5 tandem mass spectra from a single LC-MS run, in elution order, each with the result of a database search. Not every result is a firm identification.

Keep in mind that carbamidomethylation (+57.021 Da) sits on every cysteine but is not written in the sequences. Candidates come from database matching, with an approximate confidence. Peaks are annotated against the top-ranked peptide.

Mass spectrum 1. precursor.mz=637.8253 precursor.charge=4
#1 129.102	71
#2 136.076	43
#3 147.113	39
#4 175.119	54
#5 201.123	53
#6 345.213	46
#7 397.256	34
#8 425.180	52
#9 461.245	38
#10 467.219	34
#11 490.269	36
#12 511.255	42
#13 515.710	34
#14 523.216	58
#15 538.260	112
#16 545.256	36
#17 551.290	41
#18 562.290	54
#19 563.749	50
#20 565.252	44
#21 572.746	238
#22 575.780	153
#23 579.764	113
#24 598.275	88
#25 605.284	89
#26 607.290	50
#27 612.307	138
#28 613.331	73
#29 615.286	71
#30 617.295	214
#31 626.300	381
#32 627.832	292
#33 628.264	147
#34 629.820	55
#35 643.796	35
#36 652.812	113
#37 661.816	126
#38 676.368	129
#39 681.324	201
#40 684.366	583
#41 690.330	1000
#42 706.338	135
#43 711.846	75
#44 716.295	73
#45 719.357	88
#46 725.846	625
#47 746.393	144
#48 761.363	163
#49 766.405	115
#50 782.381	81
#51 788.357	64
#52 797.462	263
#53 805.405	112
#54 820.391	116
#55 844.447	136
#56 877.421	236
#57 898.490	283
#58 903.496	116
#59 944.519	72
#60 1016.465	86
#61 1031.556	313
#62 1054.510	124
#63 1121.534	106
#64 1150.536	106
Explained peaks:
* 147.113 = y1
* 397.256 = y3
* 613.331 = y5
* 684.366 = y6
* 797.462 = y7
* 898.490 = y8
* 1150.536 = b10
* 575.780 = b10++
* 626.300 = b11++
* 661.816 = b12++
* 690.330 = b13++
* 725.846 = b14++
* 761.363 = b15++
* 129.102 = y1-H2O
* 805.405 = y16-H2O++
* 617.295 = b11-H2O++
* 652.812 = b12-H2O++
* 681.324 = b13-H2O++
* 425.180 = internal ASEH
ID: LGVHREEVDDTAGAAQTIASEHLK isolated at M+1, 0.98
Calculated monoisotopic mass: 2546.2725 Da
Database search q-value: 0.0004
Measured neutral mass: 2547.272 Da (M+1 peak)

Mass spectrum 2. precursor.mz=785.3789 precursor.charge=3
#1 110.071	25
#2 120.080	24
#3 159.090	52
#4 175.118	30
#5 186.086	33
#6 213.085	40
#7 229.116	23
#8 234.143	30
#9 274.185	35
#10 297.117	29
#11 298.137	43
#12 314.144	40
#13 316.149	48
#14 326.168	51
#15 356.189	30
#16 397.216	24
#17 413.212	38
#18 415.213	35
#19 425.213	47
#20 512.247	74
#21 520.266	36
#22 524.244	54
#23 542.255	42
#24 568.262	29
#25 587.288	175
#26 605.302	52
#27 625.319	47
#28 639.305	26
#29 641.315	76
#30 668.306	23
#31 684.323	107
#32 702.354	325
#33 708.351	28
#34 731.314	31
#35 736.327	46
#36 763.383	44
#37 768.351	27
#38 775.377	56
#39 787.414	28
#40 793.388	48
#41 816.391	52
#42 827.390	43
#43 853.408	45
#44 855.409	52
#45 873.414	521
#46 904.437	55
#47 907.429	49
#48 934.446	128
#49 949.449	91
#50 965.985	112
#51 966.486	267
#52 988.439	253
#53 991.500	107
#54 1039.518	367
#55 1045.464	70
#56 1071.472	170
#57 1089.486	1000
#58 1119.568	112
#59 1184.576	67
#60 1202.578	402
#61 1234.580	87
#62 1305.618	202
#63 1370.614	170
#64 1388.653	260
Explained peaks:
* 175.118 = y1
* 274.185 = y2
* 605.302 = y4
* 702.354 = y5
* 816.391 = y6
* 873.414 = y7
* 988.439 = y8
* 1089.486 = y9
* 1202.578 = y10
* 1388.653 = y11
* 186.086 = b2
* 314.144 = b3
* 413.212 = b4
* 542.255 = b5
* 641.315 = b6
* 853.408 = b8
* 966.486 = b9
* 587.288 = y4-H2O
* 855.409 = y7-H2O
* 1071.472 = y9-H2O
* 1184.576 = y10-H2O
* 297.117 = b3-NH3
* 524.244 = b5-H2O
* 949.449 = b9-NH3
* 213.085 = internal PD
* 229.116 = internal VE
* 326.168 = internal EVP
* 356.189 = internal QQV
* 512.247 = internal PDIW
* 159.090 = W immonium
ID: GQQVEVPDIWLTDGNPW(ox)EVR, 0.75; alternatively something else, 0.25
Measured neutral mass: 2353.115 Da

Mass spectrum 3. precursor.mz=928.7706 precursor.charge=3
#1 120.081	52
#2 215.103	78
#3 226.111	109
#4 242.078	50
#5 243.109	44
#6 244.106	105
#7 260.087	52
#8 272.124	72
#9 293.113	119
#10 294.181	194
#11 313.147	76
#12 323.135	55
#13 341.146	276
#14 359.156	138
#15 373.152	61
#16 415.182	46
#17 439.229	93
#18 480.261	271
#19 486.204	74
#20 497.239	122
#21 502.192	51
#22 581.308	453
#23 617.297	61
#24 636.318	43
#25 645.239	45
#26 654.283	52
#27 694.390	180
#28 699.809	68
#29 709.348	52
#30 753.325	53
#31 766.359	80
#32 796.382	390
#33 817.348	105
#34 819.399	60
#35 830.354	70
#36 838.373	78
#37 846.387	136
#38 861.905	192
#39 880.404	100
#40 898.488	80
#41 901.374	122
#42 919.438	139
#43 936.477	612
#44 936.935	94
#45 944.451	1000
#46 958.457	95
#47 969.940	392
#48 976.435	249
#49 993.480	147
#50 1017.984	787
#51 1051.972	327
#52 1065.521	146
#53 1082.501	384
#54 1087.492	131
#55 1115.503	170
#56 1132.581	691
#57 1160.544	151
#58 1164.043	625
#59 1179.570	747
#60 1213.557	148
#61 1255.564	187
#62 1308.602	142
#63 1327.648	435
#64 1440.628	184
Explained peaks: -
ID: unidentified
Measured neutral mass: 2783.290 Da

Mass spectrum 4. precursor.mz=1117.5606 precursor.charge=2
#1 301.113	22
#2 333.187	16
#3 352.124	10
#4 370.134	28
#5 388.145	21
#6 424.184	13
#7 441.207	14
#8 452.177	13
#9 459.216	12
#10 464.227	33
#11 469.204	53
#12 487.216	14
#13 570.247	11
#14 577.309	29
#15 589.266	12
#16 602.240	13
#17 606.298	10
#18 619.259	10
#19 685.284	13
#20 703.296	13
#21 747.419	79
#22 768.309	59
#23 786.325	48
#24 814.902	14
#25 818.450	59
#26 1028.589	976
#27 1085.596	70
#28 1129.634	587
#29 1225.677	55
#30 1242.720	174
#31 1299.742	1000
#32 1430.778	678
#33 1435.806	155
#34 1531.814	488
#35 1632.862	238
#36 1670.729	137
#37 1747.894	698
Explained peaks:
* 333.187 = y3
* 464.227 = y4
* 577.309 = y5
* 747.419 = y7
* 818.450 = y8
* 1028.589 = y10
* 1129.634 = y11
* 1242.720 = y12
* 1299.742 = y13
* 1430.778 = y14
* 1531.814 = y15
* 1632.862 = y16
* 1747.894 = y17
* 301.113 = b3
* 388.145 = b4
* 487.216 = b5
* 602.240 = b6
* 703.296 = b7
* 1225.677 = y12-NH3
* 370.134 = b4-H2O
* 469.204 = b5-H2O
* 685.284 = b7-H2O
* 786.325 = b8-H2O
* 459.216 = a5
ID: N(deam)GQSVDTTMGLTPLAGLIMGTR, 0.95
Calculated monoisotopic mass: 2233.1083 Da
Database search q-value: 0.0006
Measured neutral mass: 2233.107 Da

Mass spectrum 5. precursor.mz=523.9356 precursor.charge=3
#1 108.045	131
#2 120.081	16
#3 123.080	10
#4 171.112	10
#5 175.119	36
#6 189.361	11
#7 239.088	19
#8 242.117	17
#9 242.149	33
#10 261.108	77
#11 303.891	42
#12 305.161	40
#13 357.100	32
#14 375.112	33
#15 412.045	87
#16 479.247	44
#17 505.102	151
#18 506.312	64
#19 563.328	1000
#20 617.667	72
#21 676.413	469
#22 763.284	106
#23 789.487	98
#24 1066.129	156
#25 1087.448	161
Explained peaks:
* 175.119 = y1
* 506.312 = y4
* 563.328 = y5
* 676.413 = y6
* 789.487 = y7
* 375.112 = b4
* 305.161 = y2-NH3
* 357.100 = b4-H2O
* 763.284 = b8-H2O
* 171.112 = internal LG
* 242.149 = internal LGA
* 120.081 = F immonium
ID: N(deam)GSDFSATILGALFR, 0.90
Calculated monoisotopic mass: 1568.7835 Da
Measured neutral mass: 1568.785 Da

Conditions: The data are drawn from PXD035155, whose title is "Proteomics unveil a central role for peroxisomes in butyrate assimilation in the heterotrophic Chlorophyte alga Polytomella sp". Biological source: Polytomella sp. SAG 198.80. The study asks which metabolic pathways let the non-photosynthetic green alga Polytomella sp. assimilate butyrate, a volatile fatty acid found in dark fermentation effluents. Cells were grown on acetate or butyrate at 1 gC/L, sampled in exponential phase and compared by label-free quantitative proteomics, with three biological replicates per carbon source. Conditions of this sample: strain: SAG 198.80; material: cells; medium: HAP medium with acetate (1 gC/L); time: exponential growth phase. Protease for the digest: trypsin. Instrument | Q Exactive HF.